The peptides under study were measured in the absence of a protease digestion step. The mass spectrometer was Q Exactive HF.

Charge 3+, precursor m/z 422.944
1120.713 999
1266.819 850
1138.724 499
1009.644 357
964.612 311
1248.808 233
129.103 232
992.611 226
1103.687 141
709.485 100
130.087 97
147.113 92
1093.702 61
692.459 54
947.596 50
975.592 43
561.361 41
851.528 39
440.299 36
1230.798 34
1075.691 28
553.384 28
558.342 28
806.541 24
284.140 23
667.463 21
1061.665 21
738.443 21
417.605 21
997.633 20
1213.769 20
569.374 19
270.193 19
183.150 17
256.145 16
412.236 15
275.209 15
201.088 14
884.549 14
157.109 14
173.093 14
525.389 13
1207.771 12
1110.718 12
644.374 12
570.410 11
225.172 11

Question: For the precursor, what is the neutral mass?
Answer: Neutral mass = 3 × (m/z − 1.00728) = 1265.810 Da.

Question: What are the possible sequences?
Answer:
* RILGLRPWKK (firm, 99%)

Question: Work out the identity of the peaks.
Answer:
mz,ion
147.113,y1
275.209,y2
558.342,y4
884.549,y7
997.633,y8
1110.718,y9
270.193,b2
440.299,b4
553.384,b5
709.485,b6
806.541,b7
992.611,b8
1120.713,b9
129.103,y1-18
130.087,y1-17
692.459,b6-17
975.592,b8-17
1103.687,b9-17
525.389,a5
1266.819,parent
256.145,internal-PW-28
284.140,internal-PW
412.236,internal-PWK

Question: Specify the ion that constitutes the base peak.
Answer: mz=1120.713; ion=b9; description=the first 9 residues (RILGLRPWK), charge 1+